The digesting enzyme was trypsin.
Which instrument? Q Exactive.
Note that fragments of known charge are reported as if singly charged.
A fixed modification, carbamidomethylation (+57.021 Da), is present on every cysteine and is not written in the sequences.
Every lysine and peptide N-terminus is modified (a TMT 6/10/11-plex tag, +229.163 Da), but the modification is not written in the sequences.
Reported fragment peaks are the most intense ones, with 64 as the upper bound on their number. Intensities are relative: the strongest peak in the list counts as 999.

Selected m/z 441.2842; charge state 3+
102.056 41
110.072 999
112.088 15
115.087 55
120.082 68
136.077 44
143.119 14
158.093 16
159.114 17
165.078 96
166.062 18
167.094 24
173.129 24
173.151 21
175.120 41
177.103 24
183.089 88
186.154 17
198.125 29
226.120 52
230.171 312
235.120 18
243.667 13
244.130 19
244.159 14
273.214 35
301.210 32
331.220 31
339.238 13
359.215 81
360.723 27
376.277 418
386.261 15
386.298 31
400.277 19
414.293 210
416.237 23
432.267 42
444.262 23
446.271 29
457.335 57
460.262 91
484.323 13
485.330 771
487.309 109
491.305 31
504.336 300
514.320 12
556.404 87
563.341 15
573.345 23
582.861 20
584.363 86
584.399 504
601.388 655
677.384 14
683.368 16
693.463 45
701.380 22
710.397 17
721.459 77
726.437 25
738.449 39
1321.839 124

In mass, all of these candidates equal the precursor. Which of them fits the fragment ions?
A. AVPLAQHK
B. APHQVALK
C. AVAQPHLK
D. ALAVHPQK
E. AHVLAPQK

The answer is D. Matched ions (b and y): 3 for A, 2 for B, 3 for C, 9 for D and 5 for E.

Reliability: 0.99
Ions assigned:
110.072 imm. H
198.125 internal-PQ-CO
226.120 internal-PQ
230.171 cleaved tag
235.120 internal-HP
244.159 y2-NH3 2+
273.214 a1
301.210 b1
376.277 y1
386.298 a2
414.293 b2
446.271 y6-NH3 2+
457.335 a3
485.330 b3
487.309 y2-NH3
504.336 y2
556.404 a4
584.363 y3-NH3
584.399 b4
601.388 y3
693.463 a5
721.459 b5
738.449 y4
1321.839 precursor